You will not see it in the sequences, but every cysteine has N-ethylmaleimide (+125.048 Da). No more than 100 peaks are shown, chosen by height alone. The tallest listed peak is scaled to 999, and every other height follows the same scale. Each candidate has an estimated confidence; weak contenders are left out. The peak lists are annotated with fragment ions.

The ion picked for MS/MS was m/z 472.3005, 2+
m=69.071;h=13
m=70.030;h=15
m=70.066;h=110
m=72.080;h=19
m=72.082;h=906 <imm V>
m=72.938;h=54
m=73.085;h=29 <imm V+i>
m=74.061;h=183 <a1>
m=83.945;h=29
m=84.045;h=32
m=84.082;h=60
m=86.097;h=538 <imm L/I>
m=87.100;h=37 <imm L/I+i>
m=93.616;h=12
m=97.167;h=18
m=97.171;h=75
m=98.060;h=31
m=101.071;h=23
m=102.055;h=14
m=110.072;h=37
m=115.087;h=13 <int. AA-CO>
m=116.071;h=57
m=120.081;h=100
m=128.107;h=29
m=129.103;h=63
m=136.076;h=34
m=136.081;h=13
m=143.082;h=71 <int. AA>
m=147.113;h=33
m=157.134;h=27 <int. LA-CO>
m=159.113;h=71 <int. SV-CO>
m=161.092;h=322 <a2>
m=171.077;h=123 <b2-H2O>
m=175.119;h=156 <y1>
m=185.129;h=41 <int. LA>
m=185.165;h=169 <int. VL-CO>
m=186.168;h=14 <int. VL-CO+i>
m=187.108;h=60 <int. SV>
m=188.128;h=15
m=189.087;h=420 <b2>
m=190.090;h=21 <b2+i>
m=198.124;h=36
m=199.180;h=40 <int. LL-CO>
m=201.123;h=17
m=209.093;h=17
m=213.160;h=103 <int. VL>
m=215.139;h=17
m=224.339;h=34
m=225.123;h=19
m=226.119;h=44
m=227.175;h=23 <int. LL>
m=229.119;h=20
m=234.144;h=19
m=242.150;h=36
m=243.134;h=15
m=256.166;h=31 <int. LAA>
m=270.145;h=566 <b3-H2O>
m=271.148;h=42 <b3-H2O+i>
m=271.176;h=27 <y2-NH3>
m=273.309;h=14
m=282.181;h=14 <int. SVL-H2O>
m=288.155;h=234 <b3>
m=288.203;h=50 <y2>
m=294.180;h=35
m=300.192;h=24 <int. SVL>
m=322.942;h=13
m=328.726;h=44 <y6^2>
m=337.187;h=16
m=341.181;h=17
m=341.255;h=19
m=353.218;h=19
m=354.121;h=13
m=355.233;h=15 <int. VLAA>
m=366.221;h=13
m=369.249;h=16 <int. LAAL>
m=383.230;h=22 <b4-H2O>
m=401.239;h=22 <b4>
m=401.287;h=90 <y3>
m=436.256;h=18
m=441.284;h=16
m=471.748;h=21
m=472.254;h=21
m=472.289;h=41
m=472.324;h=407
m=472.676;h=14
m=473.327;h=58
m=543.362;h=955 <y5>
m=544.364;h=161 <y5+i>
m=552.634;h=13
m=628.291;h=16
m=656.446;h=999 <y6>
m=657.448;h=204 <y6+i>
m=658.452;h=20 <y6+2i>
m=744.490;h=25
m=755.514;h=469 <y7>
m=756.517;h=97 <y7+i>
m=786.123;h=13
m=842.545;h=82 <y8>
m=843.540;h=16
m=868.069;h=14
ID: TSVLAALLR
Reliability: 99%
PTMs: none; Elemental formula: C42H78N12O12; Mass error: +0.2 ppm; Bond coverage: 7 of 8; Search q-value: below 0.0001; Protein's organism: Drosophila melanogaster

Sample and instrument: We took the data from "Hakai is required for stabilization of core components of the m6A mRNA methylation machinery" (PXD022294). Sample source (organism): Drosophila melanogaster. Sample details: strain: S2R+; material: cells; genotype: control knockdown (lacZ dsRNA). Proteins were proteolysed with trypsin. Acquisition: HCD on Q Exactive Plus.